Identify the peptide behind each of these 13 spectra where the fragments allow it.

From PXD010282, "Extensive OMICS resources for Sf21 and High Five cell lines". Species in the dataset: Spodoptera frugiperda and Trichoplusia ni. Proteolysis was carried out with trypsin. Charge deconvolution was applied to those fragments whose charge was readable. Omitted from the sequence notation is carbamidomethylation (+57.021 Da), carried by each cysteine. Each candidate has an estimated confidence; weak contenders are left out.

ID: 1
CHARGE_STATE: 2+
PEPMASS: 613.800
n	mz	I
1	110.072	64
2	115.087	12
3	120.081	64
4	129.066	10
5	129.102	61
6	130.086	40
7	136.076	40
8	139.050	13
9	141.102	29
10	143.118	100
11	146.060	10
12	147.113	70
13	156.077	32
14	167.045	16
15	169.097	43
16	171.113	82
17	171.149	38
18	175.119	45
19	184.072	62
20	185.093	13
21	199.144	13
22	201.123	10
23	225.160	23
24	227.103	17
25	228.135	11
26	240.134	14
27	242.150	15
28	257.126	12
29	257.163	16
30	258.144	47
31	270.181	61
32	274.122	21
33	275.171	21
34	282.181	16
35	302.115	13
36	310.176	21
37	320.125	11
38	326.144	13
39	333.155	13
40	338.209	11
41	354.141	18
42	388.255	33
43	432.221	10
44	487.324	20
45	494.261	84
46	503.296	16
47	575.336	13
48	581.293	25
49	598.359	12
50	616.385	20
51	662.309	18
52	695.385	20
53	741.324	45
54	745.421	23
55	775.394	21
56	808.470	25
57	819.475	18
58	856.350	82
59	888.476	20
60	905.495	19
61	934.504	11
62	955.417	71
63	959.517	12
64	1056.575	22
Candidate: unidentified
Observed mass: 1225.585 Da

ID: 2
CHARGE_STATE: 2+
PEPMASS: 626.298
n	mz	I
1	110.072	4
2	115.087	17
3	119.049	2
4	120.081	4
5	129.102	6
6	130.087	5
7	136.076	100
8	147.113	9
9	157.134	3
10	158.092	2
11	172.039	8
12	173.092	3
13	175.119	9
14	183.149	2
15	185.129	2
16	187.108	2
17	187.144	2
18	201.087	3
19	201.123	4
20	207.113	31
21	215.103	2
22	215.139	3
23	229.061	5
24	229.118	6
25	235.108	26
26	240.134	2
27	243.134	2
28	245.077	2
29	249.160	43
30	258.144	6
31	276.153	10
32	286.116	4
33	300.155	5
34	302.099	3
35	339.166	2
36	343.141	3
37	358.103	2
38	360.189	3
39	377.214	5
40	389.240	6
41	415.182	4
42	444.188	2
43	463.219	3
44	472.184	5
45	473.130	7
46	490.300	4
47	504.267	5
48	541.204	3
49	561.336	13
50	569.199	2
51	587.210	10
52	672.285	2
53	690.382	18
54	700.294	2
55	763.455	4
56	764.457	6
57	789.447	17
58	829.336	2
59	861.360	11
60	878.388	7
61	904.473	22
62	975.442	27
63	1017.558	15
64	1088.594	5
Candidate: no reliable match
Observed mass: 1250.581 Da

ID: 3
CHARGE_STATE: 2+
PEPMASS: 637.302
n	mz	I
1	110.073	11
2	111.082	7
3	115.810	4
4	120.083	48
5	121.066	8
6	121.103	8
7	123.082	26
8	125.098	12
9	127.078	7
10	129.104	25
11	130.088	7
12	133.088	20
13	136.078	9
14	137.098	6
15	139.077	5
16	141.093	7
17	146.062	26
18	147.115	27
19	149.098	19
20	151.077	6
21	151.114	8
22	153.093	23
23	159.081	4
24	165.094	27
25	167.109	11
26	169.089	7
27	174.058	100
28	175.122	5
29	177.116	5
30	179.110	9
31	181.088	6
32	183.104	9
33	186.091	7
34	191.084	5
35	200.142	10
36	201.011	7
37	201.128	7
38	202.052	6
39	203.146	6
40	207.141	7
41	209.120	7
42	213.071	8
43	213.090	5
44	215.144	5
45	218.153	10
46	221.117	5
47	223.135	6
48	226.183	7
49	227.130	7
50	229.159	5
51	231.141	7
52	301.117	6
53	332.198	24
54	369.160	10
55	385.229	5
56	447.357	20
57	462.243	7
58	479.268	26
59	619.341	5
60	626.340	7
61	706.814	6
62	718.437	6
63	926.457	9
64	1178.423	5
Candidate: no reliable match
Observed mass: 1272.589 Da

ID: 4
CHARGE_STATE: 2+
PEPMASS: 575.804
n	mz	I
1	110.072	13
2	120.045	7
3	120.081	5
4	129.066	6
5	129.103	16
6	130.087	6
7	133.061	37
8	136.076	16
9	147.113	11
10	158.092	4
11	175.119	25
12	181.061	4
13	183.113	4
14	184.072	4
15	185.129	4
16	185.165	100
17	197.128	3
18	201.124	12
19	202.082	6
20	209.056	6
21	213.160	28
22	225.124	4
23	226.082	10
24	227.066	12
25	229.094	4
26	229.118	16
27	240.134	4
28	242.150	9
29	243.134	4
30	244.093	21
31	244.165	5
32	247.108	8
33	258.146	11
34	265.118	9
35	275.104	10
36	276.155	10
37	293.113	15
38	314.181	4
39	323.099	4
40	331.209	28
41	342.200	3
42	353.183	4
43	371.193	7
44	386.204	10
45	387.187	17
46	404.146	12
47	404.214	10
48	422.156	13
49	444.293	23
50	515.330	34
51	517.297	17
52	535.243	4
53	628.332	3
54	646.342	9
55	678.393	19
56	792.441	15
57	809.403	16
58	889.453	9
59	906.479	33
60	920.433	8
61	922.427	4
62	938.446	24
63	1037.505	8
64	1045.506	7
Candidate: IVEYELQEK
Est. probability: 0.95
Not ruled out: LVEYEIEQK (confidence 0.05)
Different peptides fit this precursor.
Theoretical neutral mass: 1149.5918 Da
Intensity explained: 45%
Bonds covered: 8 of 8
Observed mass: 1149.593 Da
Order not shown by the fragments: none
Matched peaks under the best match: 129.103 = y1-H2O; 130.087 = y1-NH3; 136.076 = imm(Y); 147.113 = y1; 185.165 = a2; 213.160 = b2; 258.146 = y2-H2O; 276.155 = y2; 342.200 = b3; 353.183 = int. ELQ-H2O; 371.193 = int. ELQ; 386.204 = y3-H2O; 387.187 = y3-NH3; 404.146 = int. EYE-H2O; 404.214 = y3; 422.156 = int. EYE; 517.297 = y4; 535.243 = int. EYEL; 628.332 = y5-H2O; 646.342 = y5; 809.403 = y6; 920.433 = y7-H2O; 938.446 = y7; 1037.505 = y8

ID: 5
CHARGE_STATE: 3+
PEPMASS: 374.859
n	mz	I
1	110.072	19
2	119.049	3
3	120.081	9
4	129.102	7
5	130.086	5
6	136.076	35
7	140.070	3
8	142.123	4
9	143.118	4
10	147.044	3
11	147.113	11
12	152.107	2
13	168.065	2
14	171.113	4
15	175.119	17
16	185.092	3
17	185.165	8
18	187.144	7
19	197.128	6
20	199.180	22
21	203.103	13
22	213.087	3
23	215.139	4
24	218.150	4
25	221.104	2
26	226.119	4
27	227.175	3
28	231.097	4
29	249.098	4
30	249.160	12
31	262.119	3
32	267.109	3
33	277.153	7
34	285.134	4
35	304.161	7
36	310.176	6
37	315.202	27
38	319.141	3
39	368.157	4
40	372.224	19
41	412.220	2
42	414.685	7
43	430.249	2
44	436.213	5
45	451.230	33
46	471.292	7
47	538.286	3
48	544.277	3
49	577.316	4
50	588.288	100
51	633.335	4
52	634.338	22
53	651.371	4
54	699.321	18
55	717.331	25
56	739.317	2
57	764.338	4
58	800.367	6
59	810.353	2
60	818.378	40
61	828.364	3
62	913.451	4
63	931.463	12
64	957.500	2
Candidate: no reliable match
Observed mass: 1121.555 Da

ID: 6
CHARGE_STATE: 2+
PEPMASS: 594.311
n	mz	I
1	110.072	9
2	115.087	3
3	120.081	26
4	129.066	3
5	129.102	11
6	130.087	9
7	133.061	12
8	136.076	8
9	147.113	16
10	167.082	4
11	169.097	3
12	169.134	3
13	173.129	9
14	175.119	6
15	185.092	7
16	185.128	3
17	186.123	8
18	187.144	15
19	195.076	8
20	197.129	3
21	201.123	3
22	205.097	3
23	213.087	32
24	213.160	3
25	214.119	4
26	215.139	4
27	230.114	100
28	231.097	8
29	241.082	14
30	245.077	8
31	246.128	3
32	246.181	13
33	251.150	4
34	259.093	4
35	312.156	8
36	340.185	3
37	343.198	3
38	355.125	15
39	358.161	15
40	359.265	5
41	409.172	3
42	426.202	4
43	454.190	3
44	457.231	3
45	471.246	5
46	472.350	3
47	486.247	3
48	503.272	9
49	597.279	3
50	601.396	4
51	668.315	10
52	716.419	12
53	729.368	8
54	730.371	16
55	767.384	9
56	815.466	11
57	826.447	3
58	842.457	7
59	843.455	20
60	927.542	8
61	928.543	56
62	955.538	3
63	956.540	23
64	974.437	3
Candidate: EENVDELIVK
Est. probability: 0.99
Theoretical neutral mass: 1186.6081 Da
Intensity explained: 18%
Bonds covered: 7 of 9
Observed mass: 1186.607 Da
Order not shown by the fragments: N3-V4
Matched peaks: 129.102 = y1-H2O; 130.087 = y1-NH3; 147.113 = y1; 231.097 = a2; 241.082 = b2-H2O; 246.181 = y2; 259.093 = b2; 355.125 = b3-H2O; 359.265 = y3; 454.190 = b4-H2O; 472.350 = y4; 601.396 = y5; 716.419 = y6

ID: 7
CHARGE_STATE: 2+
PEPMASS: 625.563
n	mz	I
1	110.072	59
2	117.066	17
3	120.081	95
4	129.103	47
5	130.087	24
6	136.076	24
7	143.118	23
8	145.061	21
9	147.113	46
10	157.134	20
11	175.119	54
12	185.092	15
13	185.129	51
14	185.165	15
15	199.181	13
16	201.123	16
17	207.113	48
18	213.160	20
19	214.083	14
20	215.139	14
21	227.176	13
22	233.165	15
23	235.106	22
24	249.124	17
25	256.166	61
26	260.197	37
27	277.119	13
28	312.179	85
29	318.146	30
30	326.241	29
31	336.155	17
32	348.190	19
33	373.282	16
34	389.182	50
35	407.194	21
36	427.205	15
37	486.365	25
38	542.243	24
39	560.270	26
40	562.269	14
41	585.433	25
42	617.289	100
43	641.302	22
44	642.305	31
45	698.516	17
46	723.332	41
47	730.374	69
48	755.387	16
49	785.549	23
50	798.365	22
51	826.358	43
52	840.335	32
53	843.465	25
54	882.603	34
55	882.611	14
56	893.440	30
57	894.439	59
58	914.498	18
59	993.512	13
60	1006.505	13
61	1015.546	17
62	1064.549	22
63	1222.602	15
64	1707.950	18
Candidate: no peptide assigned
Observed mass: 1249.111 Da

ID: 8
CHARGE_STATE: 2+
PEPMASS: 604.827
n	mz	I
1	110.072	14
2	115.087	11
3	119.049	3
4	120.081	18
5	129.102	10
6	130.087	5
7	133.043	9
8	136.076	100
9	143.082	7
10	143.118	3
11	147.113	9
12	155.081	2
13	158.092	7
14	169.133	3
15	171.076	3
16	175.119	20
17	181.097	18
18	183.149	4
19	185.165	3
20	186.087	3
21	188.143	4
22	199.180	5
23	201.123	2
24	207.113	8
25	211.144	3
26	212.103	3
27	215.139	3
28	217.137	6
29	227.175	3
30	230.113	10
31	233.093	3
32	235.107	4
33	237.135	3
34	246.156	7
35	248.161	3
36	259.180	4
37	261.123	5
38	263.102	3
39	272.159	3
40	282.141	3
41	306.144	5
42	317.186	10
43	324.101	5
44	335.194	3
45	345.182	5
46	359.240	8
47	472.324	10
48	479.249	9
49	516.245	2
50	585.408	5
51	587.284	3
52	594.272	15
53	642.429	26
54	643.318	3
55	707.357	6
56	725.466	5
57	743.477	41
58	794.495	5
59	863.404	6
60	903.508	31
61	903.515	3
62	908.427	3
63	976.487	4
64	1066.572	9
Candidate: no peptide assigned
Observed mass: 1207.639 Da

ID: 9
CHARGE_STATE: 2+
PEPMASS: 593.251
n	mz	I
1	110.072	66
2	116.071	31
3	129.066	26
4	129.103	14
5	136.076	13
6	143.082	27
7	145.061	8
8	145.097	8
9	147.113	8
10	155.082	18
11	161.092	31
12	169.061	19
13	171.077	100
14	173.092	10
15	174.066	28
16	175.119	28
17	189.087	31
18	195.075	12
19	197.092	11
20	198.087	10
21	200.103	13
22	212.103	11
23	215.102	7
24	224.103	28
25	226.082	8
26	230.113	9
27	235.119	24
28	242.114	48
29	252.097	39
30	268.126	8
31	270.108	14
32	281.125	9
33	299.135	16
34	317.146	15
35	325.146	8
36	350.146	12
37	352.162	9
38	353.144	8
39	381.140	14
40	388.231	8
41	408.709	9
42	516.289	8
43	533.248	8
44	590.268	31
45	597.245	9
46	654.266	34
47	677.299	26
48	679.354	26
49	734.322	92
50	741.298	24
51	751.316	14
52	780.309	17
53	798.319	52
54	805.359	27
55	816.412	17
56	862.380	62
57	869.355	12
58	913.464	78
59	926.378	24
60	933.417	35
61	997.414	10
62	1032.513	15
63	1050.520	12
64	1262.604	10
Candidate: no reliable match
Observed mass: 1184.487 Da

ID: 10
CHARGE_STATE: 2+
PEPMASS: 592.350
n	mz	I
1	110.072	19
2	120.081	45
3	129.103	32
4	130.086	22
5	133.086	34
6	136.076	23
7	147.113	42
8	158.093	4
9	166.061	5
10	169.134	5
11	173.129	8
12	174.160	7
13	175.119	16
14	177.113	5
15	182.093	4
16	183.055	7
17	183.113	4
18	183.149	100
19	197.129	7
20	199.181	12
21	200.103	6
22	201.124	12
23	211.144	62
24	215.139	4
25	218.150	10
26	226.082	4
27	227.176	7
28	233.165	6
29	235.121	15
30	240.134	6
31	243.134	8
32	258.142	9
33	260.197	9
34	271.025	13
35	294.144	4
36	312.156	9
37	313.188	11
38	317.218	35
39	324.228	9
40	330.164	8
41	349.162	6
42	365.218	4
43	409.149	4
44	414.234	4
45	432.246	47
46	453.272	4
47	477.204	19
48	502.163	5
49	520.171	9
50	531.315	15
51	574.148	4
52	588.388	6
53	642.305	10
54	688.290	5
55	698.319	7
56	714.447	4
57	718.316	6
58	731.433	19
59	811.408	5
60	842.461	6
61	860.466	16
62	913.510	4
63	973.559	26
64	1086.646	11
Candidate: not identified
Observed mass: 1182.685 Da

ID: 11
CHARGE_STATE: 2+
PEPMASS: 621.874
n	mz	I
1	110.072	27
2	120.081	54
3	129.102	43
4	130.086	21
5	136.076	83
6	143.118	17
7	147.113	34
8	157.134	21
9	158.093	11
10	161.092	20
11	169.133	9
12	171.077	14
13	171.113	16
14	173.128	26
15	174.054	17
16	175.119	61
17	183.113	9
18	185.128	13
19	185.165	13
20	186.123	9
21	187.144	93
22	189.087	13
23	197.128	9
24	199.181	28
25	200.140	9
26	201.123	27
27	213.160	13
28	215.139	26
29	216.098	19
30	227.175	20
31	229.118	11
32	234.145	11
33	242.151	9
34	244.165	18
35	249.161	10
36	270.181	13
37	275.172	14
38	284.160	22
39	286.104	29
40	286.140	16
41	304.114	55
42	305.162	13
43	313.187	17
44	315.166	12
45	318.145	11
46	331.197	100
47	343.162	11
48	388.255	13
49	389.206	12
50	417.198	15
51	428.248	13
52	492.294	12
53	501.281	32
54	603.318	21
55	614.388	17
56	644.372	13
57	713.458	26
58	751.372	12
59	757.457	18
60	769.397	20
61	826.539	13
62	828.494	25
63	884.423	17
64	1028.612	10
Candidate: LSTIALALGVER
Est. probability: 0.85
Not ruled out: anything else (confidence 0.15)
Theoretical neutral mass: 1241.7343 Da
Intensity explained: 15%
Bonds covered: 5 of 11
Observed mass: 1241.733 Da
Order not shown by the fragments: L1-S2, T3-I4, A7-E11
Matched peaks: 158.093 = y1-NH3; 173.128 = a2; 175.119 = y1; 183.113 = b2-H2O; 201.123 = b2; 284.160 = b3-H2O; 644.372 = y6; 757.457 = y7; 828.494 = y8

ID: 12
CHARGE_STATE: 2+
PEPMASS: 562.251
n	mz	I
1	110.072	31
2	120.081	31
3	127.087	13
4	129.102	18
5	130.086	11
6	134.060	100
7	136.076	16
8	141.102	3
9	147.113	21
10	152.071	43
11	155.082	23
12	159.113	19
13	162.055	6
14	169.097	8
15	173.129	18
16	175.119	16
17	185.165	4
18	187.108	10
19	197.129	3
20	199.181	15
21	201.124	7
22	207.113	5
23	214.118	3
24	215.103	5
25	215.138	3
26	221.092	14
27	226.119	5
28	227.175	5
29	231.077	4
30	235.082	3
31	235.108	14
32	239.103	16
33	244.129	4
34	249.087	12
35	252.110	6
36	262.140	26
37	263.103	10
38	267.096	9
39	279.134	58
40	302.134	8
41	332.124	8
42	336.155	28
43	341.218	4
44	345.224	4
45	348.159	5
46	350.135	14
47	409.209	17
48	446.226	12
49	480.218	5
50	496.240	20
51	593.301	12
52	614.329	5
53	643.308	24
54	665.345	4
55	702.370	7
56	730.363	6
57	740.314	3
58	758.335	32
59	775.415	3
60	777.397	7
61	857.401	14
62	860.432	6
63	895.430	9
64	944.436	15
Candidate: unidentified
Observed mass: 1122.487 Da

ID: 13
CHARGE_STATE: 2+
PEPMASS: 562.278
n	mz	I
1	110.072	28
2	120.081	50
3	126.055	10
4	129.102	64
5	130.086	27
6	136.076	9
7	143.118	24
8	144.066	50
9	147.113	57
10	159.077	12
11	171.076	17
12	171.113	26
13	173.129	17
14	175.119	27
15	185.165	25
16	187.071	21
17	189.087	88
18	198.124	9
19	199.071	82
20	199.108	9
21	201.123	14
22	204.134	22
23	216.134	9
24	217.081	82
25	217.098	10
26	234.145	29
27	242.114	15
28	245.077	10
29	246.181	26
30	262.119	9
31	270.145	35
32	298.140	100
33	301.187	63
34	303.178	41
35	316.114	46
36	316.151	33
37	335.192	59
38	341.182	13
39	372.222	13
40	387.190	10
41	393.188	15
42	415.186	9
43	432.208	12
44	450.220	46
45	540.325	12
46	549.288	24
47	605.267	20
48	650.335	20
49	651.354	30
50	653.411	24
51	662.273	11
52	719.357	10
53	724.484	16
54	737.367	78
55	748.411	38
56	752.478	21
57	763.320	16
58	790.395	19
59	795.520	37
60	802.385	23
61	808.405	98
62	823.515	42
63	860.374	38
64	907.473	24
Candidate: DTVASTVDTSK
Est. probability: 0.95
Theoretical neutral mass: 1122.5404 Da
Intensity explained: 54%
Bonds covered: 9 of 10
Observed mass: 1122.541 Da
Order not shown by the fragments: D1-T2
Matched peaks: 129.102 = y1-H2O; 130.086 = y1-NH3; 143.118 = int. VA-CO; 147.113 = y1; 159.077 = int. AS; 171.113 = int. VA; 173.129 = int. TV-CO; 189.087 = a2; 199.071 = b2-H2O; 201.123 = int. TV; 216.134 = y2-H2O; 217.081 = b2; 234.145 = y2; 298.140 = b3-H2O; 316.151 = b3; 335.192 = y3; 387.190 = b4; 432.208 = y4-H2O; 450.220 = y4; 549.288 = y5; 650.335 = y6; 719.357 = y7-H2O; 737.367 = y7; 790.395 = y8-H2O; 808.405 = y8; 907.473 = y9